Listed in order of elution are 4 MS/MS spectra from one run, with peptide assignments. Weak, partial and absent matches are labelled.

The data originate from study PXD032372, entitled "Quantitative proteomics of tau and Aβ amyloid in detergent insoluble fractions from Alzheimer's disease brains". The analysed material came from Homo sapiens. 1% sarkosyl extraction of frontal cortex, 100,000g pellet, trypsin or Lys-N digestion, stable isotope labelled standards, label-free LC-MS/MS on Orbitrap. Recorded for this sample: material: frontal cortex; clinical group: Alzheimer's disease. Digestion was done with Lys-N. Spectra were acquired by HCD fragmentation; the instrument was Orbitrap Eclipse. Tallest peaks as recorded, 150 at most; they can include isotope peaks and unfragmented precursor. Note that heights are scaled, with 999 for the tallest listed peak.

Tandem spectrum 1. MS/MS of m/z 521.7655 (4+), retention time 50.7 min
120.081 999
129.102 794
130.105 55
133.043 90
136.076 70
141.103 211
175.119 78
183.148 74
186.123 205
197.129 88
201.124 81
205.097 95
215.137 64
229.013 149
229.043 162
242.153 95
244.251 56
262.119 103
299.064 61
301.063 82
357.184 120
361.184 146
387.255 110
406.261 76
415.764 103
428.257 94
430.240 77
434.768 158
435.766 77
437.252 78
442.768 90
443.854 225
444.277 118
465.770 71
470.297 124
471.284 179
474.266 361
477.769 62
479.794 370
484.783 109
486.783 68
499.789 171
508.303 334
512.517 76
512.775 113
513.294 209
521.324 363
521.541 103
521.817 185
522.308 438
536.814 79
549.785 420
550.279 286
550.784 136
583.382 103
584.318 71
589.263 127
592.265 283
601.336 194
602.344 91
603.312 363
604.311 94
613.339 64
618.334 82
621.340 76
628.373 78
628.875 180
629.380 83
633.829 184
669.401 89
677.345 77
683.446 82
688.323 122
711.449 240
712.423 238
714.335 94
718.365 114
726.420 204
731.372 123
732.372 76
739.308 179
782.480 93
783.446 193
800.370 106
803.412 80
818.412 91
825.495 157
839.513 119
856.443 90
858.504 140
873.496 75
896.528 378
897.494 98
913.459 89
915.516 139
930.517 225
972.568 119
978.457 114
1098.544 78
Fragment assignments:
mz,ion
136.076,immonium Y
141.103,b2-H2O++
186.123,b1
357.184,y6-H2O++
361.184,y3
474.266,y4
549.785,b9++
601.336,b5-NH3
602.344,b5-NH3 13C
603.312,y5
604.311,y5 13C
633.829,b11++
677.345,b12++
714.335,y6-NH3
731.372,y6
732.372,y6 13C
818.412,y7
Matches:
1. [Carbamidomethyl]-KIVYGHLDDPASQEIERG (15%)
2. KIVYGH[Carbamidomethyl]LDDPASQEIERG (5%)
3. K[Carbamidomethyl]IVYGHLDDPASQEIERG (5%)
4. something unlisted (75%)
Localization is not certain.
Observed mass: 2083.033 Da

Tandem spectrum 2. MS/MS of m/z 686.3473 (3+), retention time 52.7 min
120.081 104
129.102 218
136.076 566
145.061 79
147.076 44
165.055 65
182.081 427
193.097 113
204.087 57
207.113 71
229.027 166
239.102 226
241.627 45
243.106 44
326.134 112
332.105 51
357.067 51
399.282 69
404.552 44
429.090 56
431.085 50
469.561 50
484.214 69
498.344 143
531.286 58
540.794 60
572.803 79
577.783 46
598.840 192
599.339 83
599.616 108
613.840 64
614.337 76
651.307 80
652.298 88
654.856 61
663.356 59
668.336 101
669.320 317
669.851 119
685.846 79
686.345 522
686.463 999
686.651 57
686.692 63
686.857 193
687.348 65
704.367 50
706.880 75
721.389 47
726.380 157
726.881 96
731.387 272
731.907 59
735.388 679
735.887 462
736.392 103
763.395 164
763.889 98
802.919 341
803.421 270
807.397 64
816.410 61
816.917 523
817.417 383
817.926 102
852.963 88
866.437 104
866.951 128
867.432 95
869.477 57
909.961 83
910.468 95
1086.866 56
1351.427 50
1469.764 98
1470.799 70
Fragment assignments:
mz,ion
136.076,immonium Y
145.061,internal-SG
182.081,y1
239.102,y2
326.134,y3
332.105,internal-DES
598.840,b12++
599.339,b12++ 13C
654.856,b13-NH3++
663.356,b13++
686.345,p+++
706.880,b14++
726.380,b15-H2O++
726.881,b15-H2O++ 13C
735.388,b15++
735.887,b15++ 13C
736.392,b15++ 13C2
816.917,b16++
817.417,b16++ 13C
817.926,b16++ 13C2
909.961,b18++
910.468,b18++ 13C
1469.764,b15
Matches:
1. GKGKAGRVDLVDESGYVSGY (35%)
2. KGK[Carbamidomethyl]AGRVDLVDESGYVSGY (15%)
3. KGKAGRVD[Carbamidomethyl]LVDESGYVSGY (15%)
4. KGKAGRVDLVD[Carbamidomethyl]ESGYVSGY (15%)
5. something unlisted (20%)
Observed mass: 2056.020 Da

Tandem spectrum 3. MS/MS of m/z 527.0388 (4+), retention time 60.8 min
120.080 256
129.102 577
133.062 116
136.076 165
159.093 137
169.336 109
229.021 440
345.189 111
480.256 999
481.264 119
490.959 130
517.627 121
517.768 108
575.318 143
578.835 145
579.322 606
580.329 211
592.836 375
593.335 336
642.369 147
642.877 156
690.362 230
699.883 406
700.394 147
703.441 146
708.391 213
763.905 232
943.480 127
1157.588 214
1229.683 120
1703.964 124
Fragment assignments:
mz,ion
136.076,immonium Y
480.256,y4
579.322,y5
580.329,y5 13C
592.836,b11++
593.335,b11++ 13C
642.369,b12++
690.362,y6-NH3
699.883,b13++
763.905,b14++
Matches:
1. KLVGLTGTREEVDQVARAY (90%)
Precursor mass error: -0.7 ppm
Protein's organism: Homo sapiens
Observed mass: 2104.126 Da

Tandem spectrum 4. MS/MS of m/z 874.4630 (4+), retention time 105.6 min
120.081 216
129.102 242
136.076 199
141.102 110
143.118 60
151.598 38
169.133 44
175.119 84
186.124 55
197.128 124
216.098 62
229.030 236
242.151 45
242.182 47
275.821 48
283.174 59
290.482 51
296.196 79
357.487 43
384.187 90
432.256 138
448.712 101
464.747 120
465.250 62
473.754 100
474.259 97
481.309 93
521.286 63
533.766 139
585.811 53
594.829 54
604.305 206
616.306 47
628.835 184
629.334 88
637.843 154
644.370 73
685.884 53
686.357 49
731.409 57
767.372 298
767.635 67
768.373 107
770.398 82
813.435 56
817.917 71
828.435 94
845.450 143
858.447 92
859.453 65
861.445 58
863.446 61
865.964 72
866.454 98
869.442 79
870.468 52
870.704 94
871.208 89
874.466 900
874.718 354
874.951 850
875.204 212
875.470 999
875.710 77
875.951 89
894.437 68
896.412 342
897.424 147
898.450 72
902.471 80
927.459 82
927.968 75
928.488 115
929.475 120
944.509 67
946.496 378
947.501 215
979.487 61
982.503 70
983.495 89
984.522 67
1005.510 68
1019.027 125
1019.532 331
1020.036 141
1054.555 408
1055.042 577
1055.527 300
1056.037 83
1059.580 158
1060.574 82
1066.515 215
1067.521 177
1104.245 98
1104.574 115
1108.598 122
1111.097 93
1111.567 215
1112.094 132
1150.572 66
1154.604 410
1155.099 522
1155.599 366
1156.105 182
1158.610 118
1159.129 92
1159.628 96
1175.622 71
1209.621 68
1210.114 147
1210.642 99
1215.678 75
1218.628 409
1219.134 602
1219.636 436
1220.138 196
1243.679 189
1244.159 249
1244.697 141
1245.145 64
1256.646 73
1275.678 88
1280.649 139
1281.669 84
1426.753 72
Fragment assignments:
mz,ion
136.076,immonium Y
169.133,internal-PV-CO
175.119,y1
186.124,b1
197.128,internal-PV
216.098,internal-NT
242.151,internal-IQ
283.174,b2
296.196,internal-PVV
384.187,y6++
432.256,y3
448.712,y7++
464.747,b8-H2O++
465.250,b8-H2O++ 13C
473.754,b8++
474.259,b8++ 13C
481.309,b4
521.286,b9-H2O++
533.766,y9++
585.811,b10-NH3++
604.305,y5
628.835,b11-H2O++
629.334,b11-H2O++ 13C
637.843,b11++
644.370,b5
731.409,b6
767.372,y6
768.373,y6 13C
813.435,b15-NH3++
828.435,b7-NH3
845.450,b7
874.466,p++++
874.718,p++++ 13C
896.412,y7
928.488,b8-H2O
929.475,b8-NH3
946.496,b8
947.501,b8 13C
983.495,y17++
1005.510,y27+++
1019.027,y18++
1054.555,y19++
1059.580,b9
1060.574,b9 13C
1066.515,y9
1067.521,y9 13C
1111.097,y20++
1154.604,y21++
1155.099,y21++ 13C
1155.599,y21++ 13C2
1156.105,y21++ 13C3
1158.610,b21++
1209.621,y22-H2O++
1210.114,y22-NH3++
1218.628,y22++
1219.134,y22++ 13C
1219.636,y22++ 13C2
1220.138,y22++ 13C3
1243.679,b23++
1256.646,b11-H2O
1280.649,y11
Matches:
1. [Carbamidomethyl]-KPVVYSNTIQSLAAIVRAMDTLGIEYGDKER (45%)
2. K[Carbamidomethyl]PVVYSNTIQSLAAIVRAMDTLGIEYGDKER (35%)
3. something unlisted (20%)
Localization is not certain.
Observed mass: 3493.823 Da